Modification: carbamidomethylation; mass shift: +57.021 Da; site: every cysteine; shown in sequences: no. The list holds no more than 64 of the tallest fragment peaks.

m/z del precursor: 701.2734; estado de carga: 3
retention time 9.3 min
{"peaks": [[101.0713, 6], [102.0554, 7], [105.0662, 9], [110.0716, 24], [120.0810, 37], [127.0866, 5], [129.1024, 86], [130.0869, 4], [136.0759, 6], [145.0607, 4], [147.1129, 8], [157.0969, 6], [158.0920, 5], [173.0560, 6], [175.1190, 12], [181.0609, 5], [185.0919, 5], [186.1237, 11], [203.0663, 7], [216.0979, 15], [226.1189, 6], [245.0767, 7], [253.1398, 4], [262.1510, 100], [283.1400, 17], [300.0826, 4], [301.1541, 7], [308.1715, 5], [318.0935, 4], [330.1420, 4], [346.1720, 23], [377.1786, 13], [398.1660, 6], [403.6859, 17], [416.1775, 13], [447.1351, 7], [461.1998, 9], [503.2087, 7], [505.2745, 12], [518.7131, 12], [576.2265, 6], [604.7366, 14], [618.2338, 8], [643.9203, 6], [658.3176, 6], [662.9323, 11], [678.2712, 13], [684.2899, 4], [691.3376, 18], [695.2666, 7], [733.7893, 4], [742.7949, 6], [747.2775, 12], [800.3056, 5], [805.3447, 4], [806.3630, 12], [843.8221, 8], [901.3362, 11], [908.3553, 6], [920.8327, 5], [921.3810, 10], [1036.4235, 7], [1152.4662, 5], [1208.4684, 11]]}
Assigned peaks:
m/z 175.12: y1 +R
m/z 262.15: y2 +S
m/z 377.18: y3 +D
m/z 505.27: y4 +K
m/z 253.14: y4 2+
m/z 691.34: y6 +GE
m/z 346.17: y6 2+
m/z 806.36: y7 +D
m/z 403.69: y7 2+
m/z 461.20: y8 2+ +D
m/z 1036.42: y9 +D
m/z 518.71: y9 2+
m/z 576.23: y10 2+ +D
m/z 1208.47: y11 +G
m/z 604.74: y11 2+
m/z 678.27: y12 2+ +F
m/z 742.79: y13 2+ +E
m/z 800.31: y14 2+ +D
m/z 843.82: y15 2+ +S
m/z 901.34: y16 2+ +D
m/z 643.92: y17 3+ +K
m/z 662.93: y18 3+ +G
m/z 173.06: b2 +N[+0.9840]G
m/z 301.15: b3 +K
m/z 416.18: b4 +D
m/z 503.21: b5 +S
m/z 618.23: b6 +D
m/z 747.28: b7 +E
m/z 920.83: b17 2+
m/z 158.09: y1-NH3
m/z 733.79: y13-H2O 2+
m/z 283.14: b3-H2O
m/z 398.17: b4-H2O
m/z 145.06: a2
m/z 695.27: precursor-H2O 3+
m/z 186.12: int. GK
m/z 203.07: int. DS
m/z 245.08: int. DE
m/z 300.08: int. DSD-H2O
m/z 318.09: int. DSD
m/z 447.14: int. DSDE
m/z 102.06: E immonium
m/z 120.08: F immonium
Likeliest peptide: N[+0.9840]GKDSDEFGDDDDGEKDSR
Certainty: near certain, 98%
Not ruled out: none
Theoretical neutral mass: 2100.7992 Da
Mass error: -0.4 ppm
Share of listed intensity explained: 69%
Stretches of unproven order: G14-E15

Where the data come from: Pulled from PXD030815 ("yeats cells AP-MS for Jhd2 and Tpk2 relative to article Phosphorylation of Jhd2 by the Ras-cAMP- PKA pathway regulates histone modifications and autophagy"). The sample was sourced from Saccharomyces cerevisiae. Sample conditions: material: affinity-purified protein complexes from cell lysate; medium: YPD rich medium; time: grown to OD600 1.0; extract: anti-FLAG or IgG bead affinity purification, on-bead trypsin digest. Enzyme used for proteolysis: trypsin. Spectra were acquired by HCD fragmentation; the instrument was Q Exactive HF.